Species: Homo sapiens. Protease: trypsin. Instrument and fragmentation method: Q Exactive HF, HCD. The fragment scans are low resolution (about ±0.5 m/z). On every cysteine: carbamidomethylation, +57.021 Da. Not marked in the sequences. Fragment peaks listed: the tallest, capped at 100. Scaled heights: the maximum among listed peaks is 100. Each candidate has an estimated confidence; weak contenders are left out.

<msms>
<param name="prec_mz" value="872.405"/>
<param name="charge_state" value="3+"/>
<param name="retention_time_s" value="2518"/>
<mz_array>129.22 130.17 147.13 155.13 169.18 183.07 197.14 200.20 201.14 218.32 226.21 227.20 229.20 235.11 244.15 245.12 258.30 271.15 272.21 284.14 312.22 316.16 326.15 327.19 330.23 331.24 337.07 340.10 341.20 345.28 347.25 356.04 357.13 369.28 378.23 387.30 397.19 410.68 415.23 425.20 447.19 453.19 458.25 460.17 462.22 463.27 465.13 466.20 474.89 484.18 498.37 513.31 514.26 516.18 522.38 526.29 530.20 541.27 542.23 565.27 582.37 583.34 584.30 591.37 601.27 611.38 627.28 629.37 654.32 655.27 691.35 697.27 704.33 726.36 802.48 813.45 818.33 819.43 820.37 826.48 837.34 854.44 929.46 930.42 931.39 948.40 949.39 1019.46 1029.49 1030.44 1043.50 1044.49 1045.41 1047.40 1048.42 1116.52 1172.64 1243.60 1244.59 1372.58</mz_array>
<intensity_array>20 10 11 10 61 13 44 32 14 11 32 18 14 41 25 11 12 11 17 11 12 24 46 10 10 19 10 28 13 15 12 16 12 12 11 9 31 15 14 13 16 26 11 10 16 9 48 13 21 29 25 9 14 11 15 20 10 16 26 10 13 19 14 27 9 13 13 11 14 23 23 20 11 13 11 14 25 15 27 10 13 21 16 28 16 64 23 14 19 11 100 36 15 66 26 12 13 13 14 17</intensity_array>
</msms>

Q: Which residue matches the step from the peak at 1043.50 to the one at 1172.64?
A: The spacing comes out at 129.14. That corresponds to glutamate (E), residue mass 129.04.

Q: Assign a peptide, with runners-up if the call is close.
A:
- PHTEPEEQVPVEAEPQNIEDEAK, probability 0.99

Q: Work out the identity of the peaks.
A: 147.13 y1, 200.20 y2-H2O, 235.11 b2, 347.25 y3, 410.68 b7²⁺, 447.19 b4-H2O, 462.22 y4, 465.13 b4, 466.20 b4 isotope, 474.89 b8²⁺, 522.38 y9²⁺, 591.37 y5, 691.35 b6, 704.33 y6, 818.33 y7, 819.43 y7 isotope, 820.37 b7, 929.46 y8-NH3, 930.42 b8-H2O, 948.40 b8, 949.39 b8 isotope, 1029.49 b9-H2O, 1043.50 y9, 1044.49 y9 isotope, 1047.40 b9, 1048.42 b9 isotope, 1116.52 a10, 1172.64 y10, 1243.60 y11 or b11, 1372.58 y12 or b12

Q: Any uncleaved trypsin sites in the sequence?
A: Missed cleavages: none.

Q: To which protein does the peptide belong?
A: Aspartyl/asparaginyl beta-hydroxylase (ASPH, Q12797), residues 126 to 148.

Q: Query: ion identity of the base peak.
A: It is y9 at m/z 1043.50: the last 9 residues (PQNIEDEAK), charge 1+.

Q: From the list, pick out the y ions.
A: y1, y3, y4, y5, y6, y7, y9 and y10.